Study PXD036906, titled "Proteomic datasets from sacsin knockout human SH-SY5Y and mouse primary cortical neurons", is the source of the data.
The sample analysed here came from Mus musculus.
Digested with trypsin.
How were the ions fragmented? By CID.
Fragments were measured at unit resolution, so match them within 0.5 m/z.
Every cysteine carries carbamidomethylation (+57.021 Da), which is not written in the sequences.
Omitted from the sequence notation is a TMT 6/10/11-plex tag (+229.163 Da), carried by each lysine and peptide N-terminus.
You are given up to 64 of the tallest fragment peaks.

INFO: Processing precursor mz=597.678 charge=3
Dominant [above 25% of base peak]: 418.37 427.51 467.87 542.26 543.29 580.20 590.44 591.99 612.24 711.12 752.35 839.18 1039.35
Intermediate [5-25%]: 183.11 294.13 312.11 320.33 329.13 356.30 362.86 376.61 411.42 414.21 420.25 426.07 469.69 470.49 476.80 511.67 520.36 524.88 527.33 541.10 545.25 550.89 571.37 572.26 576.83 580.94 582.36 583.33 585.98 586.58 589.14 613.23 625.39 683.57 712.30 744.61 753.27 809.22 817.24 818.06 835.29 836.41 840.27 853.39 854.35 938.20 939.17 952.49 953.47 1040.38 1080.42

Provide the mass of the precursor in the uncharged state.
1790.012 Da, obtained as 3 × (m/z − 1.00728).

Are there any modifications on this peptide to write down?
Modifications to report: none.

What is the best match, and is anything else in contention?
  LAQPITVQVWNHR [99%]

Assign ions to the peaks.
542.26 = b(3)+; 591.99 = p-H2O+++; 467.87 = b(7)-H2O++; 612.24 = y(4)+; 427.51 = b(6)++; 418.37 = b(6)-H2O++; 590.44 = b(9)++; 839.18 = y(6)+; 752.35 = b(5)+; 711.12 = y(5)+; 1039.35 = y(8)+; 543.29 = b(3)+ isotope; 853.39 = b(6)+; 520.36 = y(8)++; 613.23 = y(4)+ isotope; 840.27 = y(6)+ isotope; 294.13 = y(2)-H2O+; 1040.38 = y(8)+ isotope; 426.07 = y(3)+; 809.22 = b(12)++; 712.30 = y(5)+ isotope; 576.83 = y(9)++; 469.69 = y(7)++; 938.20 = y(7)+; 683.57 = b(10)++; 753.27 = b(5)+ isotope; 625.39 = y(10)++; 420.25 = y(6)++; 952.49 = b(7)+; 476.80 = b(7)++; 312.11 = y(2)+; 356.30 = y(5)++; 854.35 = b(6)+ isotope; 541.10 = b(8)++; 939.17 = y(7)+ isotope; 414.21 = b(2)+; 1080.42 = b(8)+; 953.47 = b(7)+ isotope

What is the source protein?
Calpain-5 (Capn5, O08688), residues 573 to 585.

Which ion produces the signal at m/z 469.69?
Identity of m/z 469.69: y(7)++ - the last 7 residues (VQVWNHR), charge 2+.

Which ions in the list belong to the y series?
y2, y3, y4, y5, y6, y7, y8, y9 and y10.